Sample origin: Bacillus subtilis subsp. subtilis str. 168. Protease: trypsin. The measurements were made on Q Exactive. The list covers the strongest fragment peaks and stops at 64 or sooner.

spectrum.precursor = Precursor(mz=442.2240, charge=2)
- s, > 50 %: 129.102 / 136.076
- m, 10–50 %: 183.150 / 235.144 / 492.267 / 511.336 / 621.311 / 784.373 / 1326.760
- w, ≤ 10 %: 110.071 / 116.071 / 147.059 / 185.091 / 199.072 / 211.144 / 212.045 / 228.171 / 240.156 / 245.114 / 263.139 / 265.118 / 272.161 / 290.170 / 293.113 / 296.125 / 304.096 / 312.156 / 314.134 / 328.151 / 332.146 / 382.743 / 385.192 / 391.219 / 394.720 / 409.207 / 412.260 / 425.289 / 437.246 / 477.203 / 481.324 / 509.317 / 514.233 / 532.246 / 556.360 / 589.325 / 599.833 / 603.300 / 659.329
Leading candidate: VYETTE[Methyl]K - 90%
PTMs: methylation on E6
Molecular formula: C39H62N8O15
Theoretical neutral mass: 882.4335 Da
Precursor mass error: -0.0 ppm
Explained intensity: 63%
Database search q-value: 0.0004
Protein match: GTPase Der (der, P50743)
Location: 239-245
Taxon: Bacillus subtilis
Order not shown by the fragments: E6-K7
Fragment matches: {"290.170": "y2 +E[Methyl]K", "391.219": "y3 +T", "492.267": "y4 +T", "621.311": "y5 +E", "784.373": "y6 +Y", "263.139": "b2 +VY", "129.102": "y1-H2O", "272.161": "y2-H2O", "603.300": "y5-H2O", "235.144": "a2", "314.134": "internal ETT-H2O", "332.146": "internal ETT", "136.076": "immonium Y"}